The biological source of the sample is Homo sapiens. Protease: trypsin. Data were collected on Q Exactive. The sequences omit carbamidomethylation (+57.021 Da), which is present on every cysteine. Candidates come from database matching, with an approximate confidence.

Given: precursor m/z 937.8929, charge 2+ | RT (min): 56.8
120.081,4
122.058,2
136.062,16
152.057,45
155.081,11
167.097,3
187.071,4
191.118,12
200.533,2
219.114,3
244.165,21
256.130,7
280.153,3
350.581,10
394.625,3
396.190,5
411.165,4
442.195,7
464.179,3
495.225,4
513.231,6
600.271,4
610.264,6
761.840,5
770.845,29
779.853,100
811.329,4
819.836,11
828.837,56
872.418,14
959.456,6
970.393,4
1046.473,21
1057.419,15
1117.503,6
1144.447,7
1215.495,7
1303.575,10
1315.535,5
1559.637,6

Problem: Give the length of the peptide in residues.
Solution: It contains 19 residues.

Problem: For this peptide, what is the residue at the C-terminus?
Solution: Lysine, written K.

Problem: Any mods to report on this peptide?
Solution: Yes, modified as follows: phosphorylation on S17.

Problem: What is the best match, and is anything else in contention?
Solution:
1. AFPGTGEASSGSTDAQS[Phospho]PK (prob. 99%)

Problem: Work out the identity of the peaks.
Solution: 120.081 immonium F; 155.081 int PG; 187.071 int GE; 191.118 a2; 219.114 b2; 244.165 y2; 256.130 int PGT; 411.165 y3; 442.195 int PGTGE; 513.231 int PGTGEA; 610.264 y5; 779.853 y17-H3PO4++; 819.836 y17-H2O++; 828.837 y17++; 872.418 y9-H3PO4; 959.456 y10-H3PO4; 970.393 y9; 1046.473 y11-H3PO4; 1057.419 y10; 1117.503 y12-H3PO4; 1144.447 y11; 1215.495 y12; 1303.575 y14-H3PO4; 1559.637 y16